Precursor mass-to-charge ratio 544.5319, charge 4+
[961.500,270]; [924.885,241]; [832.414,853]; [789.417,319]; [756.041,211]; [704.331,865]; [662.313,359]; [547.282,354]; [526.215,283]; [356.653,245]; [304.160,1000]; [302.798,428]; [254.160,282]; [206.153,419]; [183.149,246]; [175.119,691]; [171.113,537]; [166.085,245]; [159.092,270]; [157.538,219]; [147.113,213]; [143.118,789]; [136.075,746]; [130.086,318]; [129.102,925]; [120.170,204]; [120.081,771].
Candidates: {"RPYTEGLGLENIGIDKDER": "90%"}
PTMs: none
Chemical formula: C93H151N27O33
Precursor error: +0.8 ppm
Neutral mass: 2174.098 Da
Order not shown by the fragments: R1-P2, Y3-G6, L7-I12, G13-I14, K16-D17
Assigned peaks: 136.075 is Y immonium, 143.118 is GL-CO internal, 171.113 is GL internal, 175.119 is y1, 254.160 is b2, 304.160 is y2, 547.282 is y4, 662.313 is y5, 704.331 is b6, 832.414 is y7

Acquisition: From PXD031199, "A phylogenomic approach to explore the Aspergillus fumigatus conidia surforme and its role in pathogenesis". Recorded for this sample: material: conidial surface peptides (trypsin shaving); medium: potato dextrose agar. Protein cleavage by trypsin. The mass spectrometer was Q Exactive HF.